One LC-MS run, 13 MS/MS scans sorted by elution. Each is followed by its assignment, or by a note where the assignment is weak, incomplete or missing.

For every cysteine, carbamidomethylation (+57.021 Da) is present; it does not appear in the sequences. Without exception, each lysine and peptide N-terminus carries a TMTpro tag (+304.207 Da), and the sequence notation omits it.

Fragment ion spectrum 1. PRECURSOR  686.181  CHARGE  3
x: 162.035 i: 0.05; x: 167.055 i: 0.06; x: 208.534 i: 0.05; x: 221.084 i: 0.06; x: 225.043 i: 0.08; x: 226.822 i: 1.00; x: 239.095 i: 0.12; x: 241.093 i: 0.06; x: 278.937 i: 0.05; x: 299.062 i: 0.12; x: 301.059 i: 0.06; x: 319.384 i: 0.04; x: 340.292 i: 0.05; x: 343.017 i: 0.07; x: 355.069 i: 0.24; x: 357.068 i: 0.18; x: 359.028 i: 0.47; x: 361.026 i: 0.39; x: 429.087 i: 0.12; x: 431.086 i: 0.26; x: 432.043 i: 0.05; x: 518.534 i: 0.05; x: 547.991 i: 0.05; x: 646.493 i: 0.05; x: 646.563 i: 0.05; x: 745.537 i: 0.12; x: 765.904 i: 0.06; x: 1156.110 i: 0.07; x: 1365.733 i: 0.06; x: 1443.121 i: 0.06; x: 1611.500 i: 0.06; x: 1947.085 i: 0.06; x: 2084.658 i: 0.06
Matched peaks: no assignments
Call: not identified

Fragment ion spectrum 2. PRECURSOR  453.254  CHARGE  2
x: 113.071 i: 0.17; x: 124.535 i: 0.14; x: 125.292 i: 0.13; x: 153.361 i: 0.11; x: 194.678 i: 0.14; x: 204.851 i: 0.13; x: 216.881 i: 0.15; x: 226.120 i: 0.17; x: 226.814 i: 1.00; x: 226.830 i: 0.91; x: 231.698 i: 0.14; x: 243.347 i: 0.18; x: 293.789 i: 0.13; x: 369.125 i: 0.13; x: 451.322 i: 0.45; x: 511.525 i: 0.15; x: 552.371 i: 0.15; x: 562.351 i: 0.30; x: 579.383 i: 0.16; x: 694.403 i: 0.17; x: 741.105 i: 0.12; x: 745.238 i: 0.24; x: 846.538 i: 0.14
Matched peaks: no assignments
Call: not identified

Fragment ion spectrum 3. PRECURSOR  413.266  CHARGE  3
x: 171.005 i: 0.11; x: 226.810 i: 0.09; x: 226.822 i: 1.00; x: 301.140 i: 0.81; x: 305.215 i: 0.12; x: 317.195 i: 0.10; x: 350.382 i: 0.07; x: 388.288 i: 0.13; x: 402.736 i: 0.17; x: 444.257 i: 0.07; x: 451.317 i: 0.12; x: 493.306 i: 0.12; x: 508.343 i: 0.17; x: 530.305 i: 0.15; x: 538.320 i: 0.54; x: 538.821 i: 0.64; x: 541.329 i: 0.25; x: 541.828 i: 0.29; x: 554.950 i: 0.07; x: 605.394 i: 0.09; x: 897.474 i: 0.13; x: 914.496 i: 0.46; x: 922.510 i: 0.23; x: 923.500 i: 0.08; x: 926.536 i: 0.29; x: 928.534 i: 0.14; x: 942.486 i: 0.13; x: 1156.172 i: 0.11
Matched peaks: no assignments
Call: unidentified

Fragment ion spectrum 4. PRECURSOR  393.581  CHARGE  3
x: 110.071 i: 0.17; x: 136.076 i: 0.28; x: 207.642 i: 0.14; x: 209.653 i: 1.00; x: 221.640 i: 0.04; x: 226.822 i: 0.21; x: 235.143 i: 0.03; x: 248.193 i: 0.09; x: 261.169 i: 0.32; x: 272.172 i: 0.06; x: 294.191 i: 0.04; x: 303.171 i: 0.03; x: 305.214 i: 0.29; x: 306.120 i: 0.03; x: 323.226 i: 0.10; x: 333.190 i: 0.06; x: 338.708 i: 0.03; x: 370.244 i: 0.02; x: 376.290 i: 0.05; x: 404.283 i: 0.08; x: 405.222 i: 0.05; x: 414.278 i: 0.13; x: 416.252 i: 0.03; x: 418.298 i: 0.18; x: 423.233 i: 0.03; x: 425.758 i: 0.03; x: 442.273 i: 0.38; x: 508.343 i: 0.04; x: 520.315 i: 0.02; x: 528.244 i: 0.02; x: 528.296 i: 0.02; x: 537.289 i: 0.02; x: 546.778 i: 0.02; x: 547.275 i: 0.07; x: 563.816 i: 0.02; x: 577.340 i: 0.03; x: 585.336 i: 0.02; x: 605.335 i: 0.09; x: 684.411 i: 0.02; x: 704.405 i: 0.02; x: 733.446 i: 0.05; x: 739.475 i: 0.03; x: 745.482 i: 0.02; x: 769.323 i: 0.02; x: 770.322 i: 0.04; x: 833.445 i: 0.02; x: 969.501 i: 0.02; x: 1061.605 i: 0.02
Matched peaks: no assignments
Call: no reliable match

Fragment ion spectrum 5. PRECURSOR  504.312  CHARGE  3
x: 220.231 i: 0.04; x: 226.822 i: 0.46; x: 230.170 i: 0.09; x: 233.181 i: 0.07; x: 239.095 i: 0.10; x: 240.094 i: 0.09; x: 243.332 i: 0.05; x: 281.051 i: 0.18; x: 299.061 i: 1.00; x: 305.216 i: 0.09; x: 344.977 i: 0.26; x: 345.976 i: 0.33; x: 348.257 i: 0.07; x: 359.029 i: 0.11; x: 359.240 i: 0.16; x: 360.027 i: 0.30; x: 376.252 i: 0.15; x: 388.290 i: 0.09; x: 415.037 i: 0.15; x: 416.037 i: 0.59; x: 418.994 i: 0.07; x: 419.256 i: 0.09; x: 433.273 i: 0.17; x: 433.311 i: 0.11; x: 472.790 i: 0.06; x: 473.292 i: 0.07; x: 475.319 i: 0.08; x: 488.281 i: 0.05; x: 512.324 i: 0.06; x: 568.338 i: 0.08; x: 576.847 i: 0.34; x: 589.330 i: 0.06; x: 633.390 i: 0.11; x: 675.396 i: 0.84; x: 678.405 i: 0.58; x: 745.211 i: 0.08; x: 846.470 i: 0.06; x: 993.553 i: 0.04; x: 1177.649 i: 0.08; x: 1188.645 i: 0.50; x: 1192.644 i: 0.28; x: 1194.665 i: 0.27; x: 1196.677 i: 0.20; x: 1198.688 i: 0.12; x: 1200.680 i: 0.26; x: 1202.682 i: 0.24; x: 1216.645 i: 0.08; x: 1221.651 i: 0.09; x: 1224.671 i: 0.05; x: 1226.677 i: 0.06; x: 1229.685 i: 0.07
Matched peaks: {"305.216": "whole tag", "348.257": "a1+", "359.240": "y3+", "376.252": "b1+", "488.281": "y4+", "512.324": "b4++", "568.338": "y7++", "576.847": "b5++", "589.330": "y5+", "633.390": "b6++"}
Call: AKNTELAR (85%)
Bonds covered: 5 of 7

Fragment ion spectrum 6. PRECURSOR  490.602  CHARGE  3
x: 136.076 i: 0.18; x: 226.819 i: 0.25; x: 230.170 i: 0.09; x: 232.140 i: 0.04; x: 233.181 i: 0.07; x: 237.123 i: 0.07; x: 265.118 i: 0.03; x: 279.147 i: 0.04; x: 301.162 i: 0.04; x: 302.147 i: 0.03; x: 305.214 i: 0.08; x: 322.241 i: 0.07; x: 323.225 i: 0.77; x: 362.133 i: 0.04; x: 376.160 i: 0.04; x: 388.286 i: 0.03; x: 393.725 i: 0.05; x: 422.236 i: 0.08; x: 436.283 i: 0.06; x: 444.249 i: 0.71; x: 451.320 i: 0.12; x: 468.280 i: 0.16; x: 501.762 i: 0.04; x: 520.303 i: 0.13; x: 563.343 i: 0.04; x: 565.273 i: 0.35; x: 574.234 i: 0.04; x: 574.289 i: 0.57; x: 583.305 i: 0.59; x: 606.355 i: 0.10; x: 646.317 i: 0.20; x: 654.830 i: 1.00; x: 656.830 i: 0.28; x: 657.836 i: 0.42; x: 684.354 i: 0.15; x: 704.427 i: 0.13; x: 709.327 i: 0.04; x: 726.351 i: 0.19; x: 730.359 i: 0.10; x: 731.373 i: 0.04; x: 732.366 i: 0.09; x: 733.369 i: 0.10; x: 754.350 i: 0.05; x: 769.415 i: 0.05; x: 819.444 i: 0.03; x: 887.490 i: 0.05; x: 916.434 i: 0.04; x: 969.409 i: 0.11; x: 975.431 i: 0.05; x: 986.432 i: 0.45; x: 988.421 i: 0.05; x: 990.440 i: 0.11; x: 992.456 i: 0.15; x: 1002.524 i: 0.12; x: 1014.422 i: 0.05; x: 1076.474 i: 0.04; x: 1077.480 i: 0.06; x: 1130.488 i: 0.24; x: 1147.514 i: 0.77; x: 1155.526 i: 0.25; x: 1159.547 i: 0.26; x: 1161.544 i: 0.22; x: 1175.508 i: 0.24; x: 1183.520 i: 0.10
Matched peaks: no assignments
Call: no confident match

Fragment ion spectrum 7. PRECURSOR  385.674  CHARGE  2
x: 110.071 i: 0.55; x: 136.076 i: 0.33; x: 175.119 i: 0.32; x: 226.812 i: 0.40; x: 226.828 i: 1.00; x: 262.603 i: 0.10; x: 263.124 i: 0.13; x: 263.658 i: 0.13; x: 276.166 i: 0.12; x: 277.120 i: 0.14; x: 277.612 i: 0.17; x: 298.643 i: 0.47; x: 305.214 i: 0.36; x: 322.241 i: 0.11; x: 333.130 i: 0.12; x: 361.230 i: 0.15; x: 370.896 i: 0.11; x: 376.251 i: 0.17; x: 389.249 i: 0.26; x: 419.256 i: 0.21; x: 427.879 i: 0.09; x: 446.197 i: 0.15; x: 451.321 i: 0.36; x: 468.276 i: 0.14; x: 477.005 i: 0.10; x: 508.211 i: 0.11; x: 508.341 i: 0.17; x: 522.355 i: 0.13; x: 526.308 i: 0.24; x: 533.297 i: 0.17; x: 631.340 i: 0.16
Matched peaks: no assignments
Call: unidentified

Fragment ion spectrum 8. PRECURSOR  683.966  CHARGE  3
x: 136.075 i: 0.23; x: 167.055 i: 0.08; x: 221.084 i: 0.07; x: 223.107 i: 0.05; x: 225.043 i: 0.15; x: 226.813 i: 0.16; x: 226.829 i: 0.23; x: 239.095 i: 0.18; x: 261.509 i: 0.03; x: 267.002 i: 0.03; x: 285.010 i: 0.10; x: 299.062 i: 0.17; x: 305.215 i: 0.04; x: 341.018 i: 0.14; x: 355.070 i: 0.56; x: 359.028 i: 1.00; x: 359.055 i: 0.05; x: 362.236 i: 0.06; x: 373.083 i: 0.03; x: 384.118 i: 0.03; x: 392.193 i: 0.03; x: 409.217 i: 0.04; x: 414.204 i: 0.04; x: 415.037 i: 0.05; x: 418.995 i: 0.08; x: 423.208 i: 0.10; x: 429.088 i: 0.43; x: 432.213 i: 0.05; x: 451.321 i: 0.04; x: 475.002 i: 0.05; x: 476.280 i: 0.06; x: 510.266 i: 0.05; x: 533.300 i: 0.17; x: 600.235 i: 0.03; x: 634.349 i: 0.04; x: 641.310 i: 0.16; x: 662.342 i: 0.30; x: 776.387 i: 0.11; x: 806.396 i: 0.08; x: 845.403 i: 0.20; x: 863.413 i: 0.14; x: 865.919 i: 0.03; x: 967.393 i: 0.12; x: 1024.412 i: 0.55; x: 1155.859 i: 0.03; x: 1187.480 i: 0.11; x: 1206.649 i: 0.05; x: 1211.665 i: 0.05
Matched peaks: no assignments
Call: no reliable match

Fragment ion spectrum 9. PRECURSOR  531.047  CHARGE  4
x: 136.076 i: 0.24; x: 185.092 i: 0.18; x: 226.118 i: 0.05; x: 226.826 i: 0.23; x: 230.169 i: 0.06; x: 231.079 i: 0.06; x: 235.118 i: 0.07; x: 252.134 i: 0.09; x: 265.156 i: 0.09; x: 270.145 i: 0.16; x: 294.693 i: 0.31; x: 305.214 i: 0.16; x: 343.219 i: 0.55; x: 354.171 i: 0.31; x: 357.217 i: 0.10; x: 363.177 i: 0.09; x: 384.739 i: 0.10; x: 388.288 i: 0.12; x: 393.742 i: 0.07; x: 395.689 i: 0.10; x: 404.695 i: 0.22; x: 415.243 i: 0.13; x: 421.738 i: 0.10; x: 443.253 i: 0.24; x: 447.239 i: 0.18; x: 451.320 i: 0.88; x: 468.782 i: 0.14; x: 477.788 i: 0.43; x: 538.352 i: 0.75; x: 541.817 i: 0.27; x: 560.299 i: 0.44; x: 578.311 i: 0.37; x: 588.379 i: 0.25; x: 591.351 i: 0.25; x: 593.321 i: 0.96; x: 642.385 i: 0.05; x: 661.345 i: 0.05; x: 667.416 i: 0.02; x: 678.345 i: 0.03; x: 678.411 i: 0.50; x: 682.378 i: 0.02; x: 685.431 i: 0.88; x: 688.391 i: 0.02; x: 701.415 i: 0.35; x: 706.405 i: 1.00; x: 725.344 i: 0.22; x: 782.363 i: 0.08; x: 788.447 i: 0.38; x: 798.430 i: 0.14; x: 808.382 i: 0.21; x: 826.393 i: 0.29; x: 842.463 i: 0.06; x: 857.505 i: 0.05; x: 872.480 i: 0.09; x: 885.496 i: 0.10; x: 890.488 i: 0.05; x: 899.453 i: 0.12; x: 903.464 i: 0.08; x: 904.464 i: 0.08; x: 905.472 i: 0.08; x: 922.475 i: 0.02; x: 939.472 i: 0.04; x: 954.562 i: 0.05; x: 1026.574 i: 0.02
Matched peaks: no assignments
Call: unidentified

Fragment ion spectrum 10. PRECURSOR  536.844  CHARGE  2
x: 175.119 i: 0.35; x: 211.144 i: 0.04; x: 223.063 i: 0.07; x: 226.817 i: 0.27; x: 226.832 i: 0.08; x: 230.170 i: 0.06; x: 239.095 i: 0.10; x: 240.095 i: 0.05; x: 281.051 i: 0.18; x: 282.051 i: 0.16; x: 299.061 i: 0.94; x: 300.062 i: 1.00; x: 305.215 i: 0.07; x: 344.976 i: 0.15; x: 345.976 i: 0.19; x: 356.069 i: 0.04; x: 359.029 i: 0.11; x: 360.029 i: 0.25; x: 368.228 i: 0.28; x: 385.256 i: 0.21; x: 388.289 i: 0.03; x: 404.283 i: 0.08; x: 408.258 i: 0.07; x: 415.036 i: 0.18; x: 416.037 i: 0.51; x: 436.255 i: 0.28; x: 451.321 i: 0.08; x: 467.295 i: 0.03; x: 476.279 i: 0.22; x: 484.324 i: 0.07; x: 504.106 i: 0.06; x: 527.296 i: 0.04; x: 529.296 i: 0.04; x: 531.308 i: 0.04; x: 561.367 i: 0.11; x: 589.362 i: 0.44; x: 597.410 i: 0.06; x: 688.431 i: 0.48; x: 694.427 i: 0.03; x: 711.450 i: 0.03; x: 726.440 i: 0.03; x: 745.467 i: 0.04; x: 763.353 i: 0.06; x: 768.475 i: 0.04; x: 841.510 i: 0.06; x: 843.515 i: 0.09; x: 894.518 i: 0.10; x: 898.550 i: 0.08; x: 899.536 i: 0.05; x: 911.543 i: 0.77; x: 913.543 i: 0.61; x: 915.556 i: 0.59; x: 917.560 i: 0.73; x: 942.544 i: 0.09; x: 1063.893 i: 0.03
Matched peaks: {"175.119": "y1+", "305.215": "whole tag", "368.228": "y3-NH3+", "385.256": "y3+", "467.295": "y4-NH3+", "476.279": "b2+", "484.324": "y4+", "561.367": "a3+", "589.362": "b3+", "597.410": "y5+", "688.431": "b4+", "694.427": "y6-NH3+", "711.450": "y6+"}
Call: GNIVPLR (85%)
Bonds covered: 5 of 6

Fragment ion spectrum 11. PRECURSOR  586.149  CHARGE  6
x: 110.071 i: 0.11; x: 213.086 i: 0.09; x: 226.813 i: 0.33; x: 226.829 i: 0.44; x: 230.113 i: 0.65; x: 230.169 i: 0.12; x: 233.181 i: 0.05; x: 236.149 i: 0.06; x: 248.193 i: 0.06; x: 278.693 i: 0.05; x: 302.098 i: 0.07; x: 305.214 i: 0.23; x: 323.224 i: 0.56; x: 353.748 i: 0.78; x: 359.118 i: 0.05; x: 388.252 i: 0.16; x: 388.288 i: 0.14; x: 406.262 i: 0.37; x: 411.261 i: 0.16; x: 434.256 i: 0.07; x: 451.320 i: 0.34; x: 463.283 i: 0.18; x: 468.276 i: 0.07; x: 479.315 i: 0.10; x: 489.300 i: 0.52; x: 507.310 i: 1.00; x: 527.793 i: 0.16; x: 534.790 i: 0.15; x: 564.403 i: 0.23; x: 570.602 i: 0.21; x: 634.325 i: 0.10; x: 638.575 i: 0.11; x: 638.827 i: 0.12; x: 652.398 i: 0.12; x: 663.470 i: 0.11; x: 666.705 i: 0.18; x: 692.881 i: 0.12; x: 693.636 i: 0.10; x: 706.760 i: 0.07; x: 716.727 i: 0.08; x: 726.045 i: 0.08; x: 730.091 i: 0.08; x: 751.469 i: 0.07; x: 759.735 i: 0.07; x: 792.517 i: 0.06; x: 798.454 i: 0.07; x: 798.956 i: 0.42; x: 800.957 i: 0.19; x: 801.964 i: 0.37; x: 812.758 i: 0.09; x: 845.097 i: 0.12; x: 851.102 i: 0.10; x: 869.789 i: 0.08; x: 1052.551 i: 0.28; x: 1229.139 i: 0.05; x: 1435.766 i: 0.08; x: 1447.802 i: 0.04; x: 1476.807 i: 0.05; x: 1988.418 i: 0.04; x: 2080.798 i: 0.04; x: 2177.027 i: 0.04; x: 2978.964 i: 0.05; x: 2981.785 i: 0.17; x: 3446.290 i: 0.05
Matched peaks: no assignments
Call: not identified

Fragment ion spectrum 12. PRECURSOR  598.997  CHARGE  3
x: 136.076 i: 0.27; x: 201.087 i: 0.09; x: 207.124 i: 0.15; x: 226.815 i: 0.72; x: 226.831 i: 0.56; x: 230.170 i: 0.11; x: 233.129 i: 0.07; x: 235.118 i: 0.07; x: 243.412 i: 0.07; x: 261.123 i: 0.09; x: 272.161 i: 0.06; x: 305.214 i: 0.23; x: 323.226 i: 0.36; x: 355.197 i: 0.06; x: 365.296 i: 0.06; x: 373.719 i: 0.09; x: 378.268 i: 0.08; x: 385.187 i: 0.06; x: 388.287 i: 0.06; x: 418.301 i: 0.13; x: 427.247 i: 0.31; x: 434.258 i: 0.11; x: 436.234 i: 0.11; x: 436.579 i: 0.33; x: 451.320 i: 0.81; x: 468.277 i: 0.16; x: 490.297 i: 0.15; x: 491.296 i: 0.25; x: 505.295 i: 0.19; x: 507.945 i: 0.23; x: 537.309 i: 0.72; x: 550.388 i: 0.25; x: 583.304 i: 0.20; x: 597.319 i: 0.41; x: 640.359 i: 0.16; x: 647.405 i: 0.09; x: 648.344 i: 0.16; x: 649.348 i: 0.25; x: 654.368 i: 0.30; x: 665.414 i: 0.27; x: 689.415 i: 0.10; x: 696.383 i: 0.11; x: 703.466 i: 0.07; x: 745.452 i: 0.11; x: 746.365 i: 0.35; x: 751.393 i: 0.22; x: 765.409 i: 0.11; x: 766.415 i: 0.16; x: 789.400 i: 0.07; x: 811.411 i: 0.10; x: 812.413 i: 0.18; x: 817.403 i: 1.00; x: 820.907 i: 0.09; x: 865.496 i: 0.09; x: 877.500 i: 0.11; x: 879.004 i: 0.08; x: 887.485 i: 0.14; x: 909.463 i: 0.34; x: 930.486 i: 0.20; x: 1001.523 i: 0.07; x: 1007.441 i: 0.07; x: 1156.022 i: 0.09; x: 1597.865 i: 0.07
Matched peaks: no assignments
Call: not identified

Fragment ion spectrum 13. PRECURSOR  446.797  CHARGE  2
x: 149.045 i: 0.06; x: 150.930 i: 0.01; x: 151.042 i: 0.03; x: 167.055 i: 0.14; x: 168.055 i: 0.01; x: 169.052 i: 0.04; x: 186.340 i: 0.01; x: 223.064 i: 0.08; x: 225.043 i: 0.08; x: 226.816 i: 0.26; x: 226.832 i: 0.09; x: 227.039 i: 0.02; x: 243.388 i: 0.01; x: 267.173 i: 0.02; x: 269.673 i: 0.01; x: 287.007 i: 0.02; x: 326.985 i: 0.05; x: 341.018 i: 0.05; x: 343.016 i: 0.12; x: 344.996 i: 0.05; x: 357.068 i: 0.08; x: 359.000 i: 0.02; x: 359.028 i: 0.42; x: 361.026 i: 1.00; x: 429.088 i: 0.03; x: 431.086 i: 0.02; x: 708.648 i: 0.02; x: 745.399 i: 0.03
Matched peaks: no assignments
Call: no peptide assigned

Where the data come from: This sample is of Bdellovibrio bacteriovorus HD100 origin. Sample conditions: strain: HD100 and K-12 MG1655; material: cell pellet; genotype: wild type; medium: Ca/HEPES buffer. The digestion used trypsin. Instrument for these spectra: Orbitrap Fusion Lumos.